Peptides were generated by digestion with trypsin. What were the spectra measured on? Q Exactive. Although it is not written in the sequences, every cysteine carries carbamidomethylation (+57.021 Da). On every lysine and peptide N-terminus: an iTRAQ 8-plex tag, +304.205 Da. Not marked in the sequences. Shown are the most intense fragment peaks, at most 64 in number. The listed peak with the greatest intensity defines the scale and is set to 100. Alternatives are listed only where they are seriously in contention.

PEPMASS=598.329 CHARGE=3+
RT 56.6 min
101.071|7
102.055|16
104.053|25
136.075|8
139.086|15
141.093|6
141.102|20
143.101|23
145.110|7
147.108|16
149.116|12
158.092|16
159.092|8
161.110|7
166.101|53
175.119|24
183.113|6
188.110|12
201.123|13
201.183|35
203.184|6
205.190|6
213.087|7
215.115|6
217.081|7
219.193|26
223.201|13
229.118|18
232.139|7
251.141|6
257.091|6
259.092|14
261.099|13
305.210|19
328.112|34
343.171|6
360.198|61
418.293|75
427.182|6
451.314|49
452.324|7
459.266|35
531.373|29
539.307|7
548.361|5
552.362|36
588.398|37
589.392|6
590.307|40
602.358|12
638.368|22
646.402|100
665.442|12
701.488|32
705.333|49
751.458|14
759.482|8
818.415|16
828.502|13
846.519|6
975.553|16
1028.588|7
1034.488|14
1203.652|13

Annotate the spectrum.
175.119 (y1 +R), 232.139 (y2 +G), 360.198 (y4 +GA), 459.266 (y5 +V), 590.307 (y6 +M), 705.333 (y7 +D), 818.415 (y8 +L), 1034.488 (y10 +SE), 418.293 (b1 +L), 531.373 (b2 +L), 646.402 (b3 +D), 759.482 (b4 +I), 846.519 (b5 +S), 975.553 (b6 +E), 1203.652 (b8 +LD), 158.092 (y1-NH3), 215.115 (y2-NH3), 343.171 (y4-NH3), 828.502 (b5-H2O), 183.113 (IS-H2O internal), 201.123 (IS internal), 217.081 (SE internal), 229.118 (LD internal), 102.055 (immonium E), 104.053 (immonium M), 305.210 (intact tag)

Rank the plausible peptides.
LLDISELDMVGAGR - high

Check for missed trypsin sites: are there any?
None were missed.

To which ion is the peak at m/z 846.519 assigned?
Peak at m/z 846.519, assigned b5: the first 5 residues (LLDIS), charge 1+.